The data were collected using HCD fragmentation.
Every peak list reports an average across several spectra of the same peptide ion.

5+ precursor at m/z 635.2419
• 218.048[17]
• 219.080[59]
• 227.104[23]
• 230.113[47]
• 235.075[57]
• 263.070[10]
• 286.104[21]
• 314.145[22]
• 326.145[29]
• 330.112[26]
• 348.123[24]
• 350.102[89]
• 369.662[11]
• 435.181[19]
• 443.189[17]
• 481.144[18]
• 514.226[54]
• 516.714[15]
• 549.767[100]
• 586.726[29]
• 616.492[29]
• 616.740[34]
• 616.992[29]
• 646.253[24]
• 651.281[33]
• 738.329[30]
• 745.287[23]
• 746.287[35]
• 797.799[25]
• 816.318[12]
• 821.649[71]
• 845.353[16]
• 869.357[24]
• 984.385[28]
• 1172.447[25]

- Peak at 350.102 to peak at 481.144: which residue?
  The gap comes to 131.042. The residue that fits is methionine (M), residue mass 131.040.

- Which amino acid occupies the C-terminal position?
  Histidine (H)

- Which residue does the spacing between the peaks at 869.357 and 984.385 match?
  A residue mass of 115.027, that of aspartate (D), matches the observed gap of 115.028.

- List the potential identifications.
  SM[Oxidation]DMTQPEGEHSAHEGMEGMDMSHAESAH
Confidence: strong

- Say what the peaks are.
  * 219.080 = int(MS)
* 227.104 = int(PE)
* 230.113 = int(TQ)
* 235.075 = b(2)+
* 263.070 = int(M[Oxidation]D)
* 286.104 = b(3)-CH4SO+
* 314.145 = y(3)+
* 326.145 = y(6)++
* 330.112 = int(DMT-H2O)
* 348.123 = int(DMT)
* 350.102 = b(3)+
* 369.662 = y(7)++
* 435.181 = y(8)++
* 443.189 = y(4)+
* 481.144 = b(4)+
* 514.226 = y(5)+
* 586.726 = y(11)++
* 646.253 = b(6)-CH4SO+
* 651.281 = y(6)+
* 745.287 = y(14)++
* 746.287 = y(21)+++
* 821.649 = y(23)+++
* 869.357 = y(8)+
* 984.385 = y(9)+
* 1172.447 = y(11)+

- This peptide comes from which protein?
  Cytochrome bo(3) ubiquinol oxidase subunit 2 (cyoA, P0ABJ1), residues 287 to 315.

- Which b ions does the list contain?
  b2, b3 and b4.

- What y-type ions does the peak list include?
  y3, y4, y5, y6, y7, y8, y9, y11, y14, y21 and y23.

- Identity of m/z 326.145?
  Assignment for m/z 326.145: y(6)++, i.e. the last 6 residues (HAESAH), charge 2+.